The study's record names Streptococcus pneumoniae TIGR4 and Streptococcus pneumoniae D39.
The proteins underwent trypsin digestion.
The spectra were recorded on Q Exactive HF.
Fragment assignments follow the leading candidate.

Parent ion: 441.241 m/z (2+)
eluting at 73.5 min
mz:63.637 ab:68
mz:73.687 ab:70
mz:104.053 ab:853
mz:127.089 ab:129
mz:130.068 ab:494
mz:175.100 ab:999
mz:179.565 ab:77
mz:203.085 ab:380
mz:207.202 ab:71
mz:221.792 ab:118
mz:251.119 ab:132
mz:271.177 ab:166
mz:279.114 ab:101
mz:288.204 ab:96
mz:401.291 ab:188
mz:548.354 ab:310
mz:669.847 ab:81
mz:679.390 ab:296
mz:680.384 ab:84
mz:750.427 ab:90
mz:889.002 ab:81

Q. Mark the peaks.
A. 104.05 -> imm M, 203.09 -> b2, 548.35 -> y4, 679.39 -> y5, 401.29 -> y3, 271.18 -> y2-NH3, 251.12 -> int MF-CO, 279.11 -> int MF, 288.20 -> y2, 750.43 -> y6

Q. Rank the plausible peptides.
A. {"MAMFLLR": 0.99}